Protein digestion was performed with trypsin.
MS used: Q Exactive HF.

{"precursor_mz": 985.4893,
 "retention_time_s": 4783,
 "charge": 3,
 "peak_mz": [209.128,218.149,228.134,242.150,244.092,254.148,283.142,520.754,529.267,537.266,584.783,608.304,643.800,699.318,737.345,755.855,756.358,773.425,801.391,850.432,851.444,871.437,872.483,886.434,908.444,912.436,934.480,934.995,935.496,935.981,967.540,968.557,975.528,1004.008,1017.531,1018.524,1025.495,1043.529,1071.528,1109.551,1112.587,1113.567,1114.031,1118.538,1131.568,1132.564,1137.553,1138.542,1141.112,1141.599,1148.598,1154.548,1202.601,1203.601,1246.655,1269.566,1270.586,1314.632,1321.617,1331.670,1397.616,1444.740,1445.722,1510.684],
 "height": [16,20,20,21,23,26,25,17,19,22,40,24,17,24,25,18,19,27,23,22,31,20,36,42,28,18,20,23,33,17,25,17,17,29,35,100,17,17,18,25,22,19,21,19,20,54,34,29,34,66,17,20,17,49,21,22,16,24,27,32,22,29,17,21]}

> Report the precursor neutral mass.
Taking the proton mass 1.00728 off the m/z and then multiplying by 3 gives 2953.446 Da.

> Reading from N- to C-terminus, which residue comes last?
The residue is lysine (K).

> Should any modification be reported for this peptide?
The answer is yes: deamidation on N26.

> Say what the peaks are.
218.15 [y2]; 537.27 [y5]; 608.30 [y6]; 737.35 [y7]; 850.43 [y8]; 1018.52 [y10]; 1132.56 [y11]; 1203.60 [y12]; 1331.67 [y13]; 1444.74 [y14]; 1025.50 [b10]; 1154.55 [b11]; 1269.57 [b12]; 1397.62 [b13]; 699.32 [b13^2+]; 1510.68 [b14]; 755.86 [b14^2+]; 1109.55 [b21^2+]; 1314.63 [y13-17]; 244.09 [int(GN(deam)A)]; 283.14 [int(PNA)]; 756.36 [b14^2+ M+1]

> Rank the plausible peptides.
- DNPNANKGTLEDQIIQANPALEAFGN(deam)AK (prob. 0.95)

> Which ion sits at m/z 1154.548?
m/z 1154.548 is labelled b11, which refers to the first 11 residues (DNPNANKGTLE), charge 1+.

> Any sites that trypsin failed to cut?
1 (after K7).